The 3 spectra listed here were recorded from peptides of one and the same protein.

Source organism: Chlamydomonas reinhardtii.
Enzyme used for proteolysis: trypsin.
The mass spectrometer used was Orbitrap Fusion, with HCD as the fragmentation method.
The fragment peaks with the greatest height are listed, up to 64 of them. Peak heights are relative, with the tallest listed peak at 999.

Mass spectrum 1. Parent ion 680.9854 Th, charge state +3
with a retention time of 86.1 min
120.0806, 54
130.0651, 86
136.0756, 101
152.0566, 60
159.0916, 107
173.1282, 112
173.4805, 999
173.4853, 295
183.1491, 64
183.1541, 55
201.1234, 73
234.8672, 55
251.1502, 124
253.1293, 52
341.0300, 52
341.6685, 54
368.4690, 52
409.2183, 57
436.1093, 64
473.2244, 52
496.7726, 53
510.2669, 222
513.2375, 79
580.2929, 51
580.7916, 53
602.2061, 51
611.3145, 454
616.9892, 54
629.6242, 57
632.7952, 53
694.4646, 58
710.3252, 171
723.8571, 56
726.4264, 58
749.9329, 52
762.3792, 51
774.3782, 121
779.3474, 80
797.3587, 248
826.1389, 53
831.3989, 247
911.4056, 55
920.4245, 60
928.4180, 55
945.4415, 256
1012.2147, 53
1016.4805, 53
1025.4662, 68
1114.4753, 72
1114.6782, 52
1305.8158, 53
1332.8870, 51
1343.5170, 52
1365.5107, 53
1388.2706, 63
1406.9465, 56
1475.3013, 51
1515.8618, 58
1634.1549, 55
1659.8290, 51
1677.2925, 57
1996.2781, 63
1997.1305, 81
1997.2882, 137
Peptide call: LHSEGWSLDANGYTTSFR
Match confidence: very high, 99%
Fragment annotation:
120.0806, 54 = F immonium
130.0651, 86 = ?
136.0756, 101 = Y immonium
152.0566, 60 = ?
159.0916, 107 = W immonium
173.1282, 112 = internal SL-CO
173.4805, 999 = ?
173.4853, 295 = ?
183.1491, 64 = ?
183.1541, 55 = ?
201.1234, 73 = internal SL
234.8672, 55 = ?
251.1502, 124 = b2
253.1293, 52 = ?
341.0300, 52 = ?
341.6685, 54 = ?
368.4690, 52 = ?
409.2183, 57 = y3
436.1093, 64 = ?
473.2244, 52 = y8 2+
496.7726, 53 = ?
510.2669, 222 = y4
513.2375, 79 = b9 2+
580.2929, 51 = ?
580.7916, 53 = ?
602.2061, 51 = ?
611.3145, 454 = y5
616.9892, 54 = ?
629.6242, 57 = ?
632.7952, 53 = ?
694.4646, 58 = ?
710.3252, 171 = b6
723.8571, 56 = ?
726.4264, 58 = ?
749.9329, 52 = ?
762.3792, 51 = ?
774.3782, 121 = y6
779.3474, 80 = b7-H2O
797.3587, 248 = b7
826.1389, 53 = ?
831.3989, 247 = y7
911.4056, 55 = ?
920.4245, 60 = ?
928.4180, 55 = y8-NH3
945.4415, 256 = y8
1012.2147, 53 = ?
1016.4805, 53 = y9
1025.4662, 68 = b9
1114.4753, 72 = y10-NH3
1114.6782, 52 = ?
1305.8158, 53 = ?
1332.8870, 51 = ?
1343.5170, 52 = ?
1365.5107, 53 = ?
1388.2706, 63 = ?
1406.9465, 56 = ?
1475.3013, 51 = ?
1515.8618, 58 = ?
1634.1549, 55 = ?
1659.8290, 51 = ?
1677.2925, 57 = ?
1996.2781, 63 = ?
1997.1305, 81 = ?
1997.2882, 137 = ?

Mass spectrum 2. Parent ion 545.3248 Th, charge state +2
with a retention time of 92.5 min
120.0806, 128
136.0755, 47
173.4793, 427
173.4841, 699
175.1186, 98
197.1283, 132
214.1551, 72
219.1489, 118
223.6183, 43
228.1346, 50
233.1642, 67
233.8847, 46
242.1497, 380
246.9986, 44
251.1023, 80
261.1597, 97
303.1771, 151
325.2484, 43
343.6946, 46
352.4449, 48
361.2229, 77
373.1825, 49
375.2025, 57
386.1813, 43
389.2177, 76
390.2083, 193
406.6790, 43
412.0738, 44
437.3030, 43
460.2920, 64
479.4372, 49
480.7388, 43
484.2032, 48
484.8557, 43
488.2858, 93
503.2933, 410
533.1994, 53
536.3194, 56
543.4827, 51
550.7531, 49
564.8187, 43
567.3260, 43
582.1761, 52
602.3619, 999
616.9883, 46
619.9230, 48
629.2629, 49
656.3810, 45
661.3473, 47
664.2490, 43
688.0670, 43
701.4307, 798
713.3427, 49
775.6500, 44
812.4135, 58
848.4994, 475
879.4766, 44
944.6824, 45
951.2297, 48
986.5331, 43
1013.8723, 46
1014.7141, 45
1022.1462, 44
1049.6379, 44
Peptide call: GALFVVISGAR
Match confidence: very high, 99%
Fragment annotation:
120.0806, 128 = F immonium
136.0755, 47 = ?
173.4793, 427 = ?
173.4841, 699 = ?
175.1186, 98 = y1
197.1283, 132 = ?
214.1551, 72 = a3
219.1489, 118 = ?
223.6183, 43 = ?
228.1346, 50 = ?
233.1642, 67 = internal LF-CO
233.8847, 46 = ?
242.1497, 380 = b3
246.9986, 44 = ?
251.1023, 80 = ?
261.1597, 97 = internal LF
303.1771, 151 = y3
325.2484, 43 = ?
343.6946, 46 = ?
352.4449, 48 = ?
361.2229, 77 = a4
373.1825, 49 = y4-NH3
375.2025, 57 = ?
386.1813, 43 = ?
389.2177, 76 = b4
390.2083, 193 = y4
406.6790, 43 = ?
412.0738, 44 = ?
437.3030, 43 = ?
460.2920, 64 = a5
479.4372, 49 = ?
480.7388, 43 = ?
484.2032, 48 = ?
484.8557, 43 = ?
488.2858, 93 = b5
503.2933, 410 = y5
533.1994, 53 = ?
536.3194, 56 = precursor-H2O 2+
543.4827, 51 = ?
550.7531, 49 = ?
564.8187, 43 = ?
567.3260, 43 = ?
582.1761, 52 = ?
602.3619, 999 = y6
616.9883, 46 = ?
619.9230, 48 = ?
629.2629, 49 = ?
656.3810, 45 = ?
661.3473, 47 = ?
664.2490, 43 = ?
688.0670, 43 = ?
701.4307, 798 = y7
713.3427, 49 = ?
775.6500, 44 = ?
812.4135, 58 = ?
848.4994, 475 = y8
879.4766, 44 = ?
944.6824, 45 = ?
951.2297, 48 = ?
986.5331, 43 = ?
1013.8723, 46 = ?
1014.7141, 45 = ?
1022.1462, 44 = ?
1049.6379, 44 = ?

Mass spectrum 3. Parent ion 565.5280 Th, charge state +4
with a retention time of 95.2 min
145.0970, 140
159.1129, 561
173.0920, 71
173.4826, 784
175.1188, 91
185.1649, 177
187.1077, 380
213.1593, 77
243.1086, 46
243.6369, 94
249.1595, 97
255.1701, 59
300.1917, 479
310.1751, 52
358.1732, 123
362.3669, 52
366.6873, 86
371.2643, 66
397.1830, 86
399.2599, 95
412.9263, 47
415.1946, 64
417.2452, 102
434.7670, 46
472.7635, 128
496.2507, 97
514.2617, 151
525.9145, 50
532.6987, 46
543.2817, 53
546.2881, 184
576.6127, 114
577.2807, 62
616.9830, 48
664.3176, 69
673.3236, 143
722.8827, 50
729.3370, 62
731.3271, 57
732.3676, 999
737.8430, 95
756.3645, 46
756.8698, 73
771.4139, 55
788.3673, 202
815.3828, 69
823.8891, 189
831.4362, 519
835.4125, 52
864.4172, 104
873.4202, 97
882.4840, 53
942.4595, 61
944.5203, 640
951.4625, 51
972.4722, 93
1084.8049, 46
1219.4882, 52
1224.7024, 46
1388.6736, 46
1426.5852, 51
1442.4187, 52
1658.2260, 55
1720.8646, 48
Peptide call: TAGQGVVATEEMLHAVM(+15.99)AHYK
Match confidence: very high, 99%
Fragment annotation:
145.0970, 140 = a2
159.1129, 561 = ?
173.0920, 71 = b2
173.4826, 784 = ?
175.1188, 91 = ?
185.1649, 177 = ?
187.1077, 380 = ?
213.1593, 77 = ?
243.1086, 46 = internal GQG
243.6369, 94 = ?
249.1595, 97 = ?
255.1701, 59 = ?
300.1917, 479 = ?
310.1751, 52 = y2
358.1732, 123 = b4
362.3669, 52 = ?
366.6873, 86 = ?
371.2643, 66 = ?
397.1830, 86 = b5-H2O
399.2599, 95 = ?
412.9263, 47 = ?
415.1946, 64 = b5
417.2452, 102 = ?
434.7670, 46 = ?
472.7635, 128 = ?
496.2507, 97 = b6-H2O
514.2617, 151 = b6
525.9145, 50 = y13 3+
532.6987, 46 = ?
543.2817, 53 = y9 2+
546.2881, 184 = ?
576.6127, 114 = ?
577.2807, 62 = ?
616.9830, 48 = ?
664.3176, 69 = y11-H2O 2+
673.3236, 143 = y11 2+
722.8827, 50 = ?
729.3370, 62 = y12-NH3 2+
731.3271, 57 = ?
732.3676, 999 = ?
737.8430, 95 = y12 2+
756.3645, 46 = y13-CH4SO 2+
756.8698, 73 = y13-CH4SO 2+ isotope
771.4139, 55 = y7-CH4SO
788.3673, 202 = y13 2+
815.3828, 69 = ?
823.8891, 189 = y14 2+
831.4362, 519 = ?
835.4125, 52 = y7
864.4172, 104 = y15-H2O 2+
873.4202, 97 = y15 2+
882.4840, 53 = ?
942.4595, 61 = y17-H2O 2+
944.5203, 640 = ?
951.4625, 51 = y17 2+
972.4722, 93 = y8
1084.8049, 46 = ?
1219.4882, 52 = ?
1224.7024, 46 = ?
1388.6736, 46 = ?
1426.5852, 51 = ?
1442.4187, 52 = ?
1658.2260, 55 = ?
1720.8646, 48 = ?

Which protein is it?
Sucrose phosphatase-like domain-containing protein (CHLRE_09g396500v5, A0A2K3DD66).

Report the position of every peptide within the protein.
GALFVVISGAR (59-69), LHSEGWSLDANGYTTSFR (145-162), TAGQGVVATEEMLHAVMAHYK (267-287).

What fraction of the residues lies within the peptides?
50 of 289 amino acid residues (17%).